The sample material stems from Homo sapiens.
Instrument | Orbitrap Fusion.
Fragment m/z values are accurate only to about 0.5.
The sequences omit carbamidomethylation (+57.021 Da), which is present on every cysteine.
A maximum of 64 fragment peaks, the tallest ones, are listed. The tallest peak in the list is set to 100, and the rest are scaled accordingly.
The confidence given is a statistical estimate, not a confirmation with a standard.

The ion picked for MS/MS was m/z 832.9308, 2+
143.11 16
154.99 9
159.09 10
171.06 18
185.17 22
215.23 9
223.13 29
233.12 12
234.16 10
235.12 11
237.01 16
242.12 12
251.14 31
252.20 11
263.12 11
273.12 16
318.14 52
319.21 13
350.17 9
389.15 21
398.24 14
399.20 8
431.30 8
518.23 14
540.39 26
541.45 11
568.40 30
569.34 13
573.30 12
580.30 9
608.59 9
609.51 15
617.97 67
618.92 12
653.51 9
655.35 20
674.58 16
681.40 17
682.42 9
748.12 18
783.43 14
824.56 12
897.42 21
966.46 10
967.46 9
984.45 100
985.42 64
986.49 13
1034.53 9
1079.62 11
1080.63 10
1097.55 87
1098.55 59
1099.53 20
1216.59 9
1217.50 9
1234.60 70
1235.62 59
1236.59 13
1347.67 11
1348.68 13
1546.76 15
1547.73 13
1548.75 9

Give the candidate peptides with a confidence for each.
GIFLHLSNQHEFGR(+10)
Assignment confidence: very strong, 99%

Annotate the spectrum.
y1: 185.17
y2: 242.12
y3: 389.15
y4: 518.23
y5: 655.35
y6: 783.43
y7: 897.42
y8: 984.45
y9: 1097.55
y10: 1234.60
y10(2+): 617.97
y11: 1347.67
y11(2+): 674.58
y12(2+): 748.12
b2: 171.06
b3: 318.14
b4: 431.30
b5: 568.40
b6: 681.40
y8-H2O: 966.46
y10-H2O: 1216.59
a2: 143.11
a6: 653.51
a5 or y9-H2O(2+): 540.39
b5 M+1: 569.34
b6 M+1: 682.42
y8 M+1: 985.42
y9 M+1: 1098.55
y10-H2O M+1: 1217.50
y10 M+1: 1235.62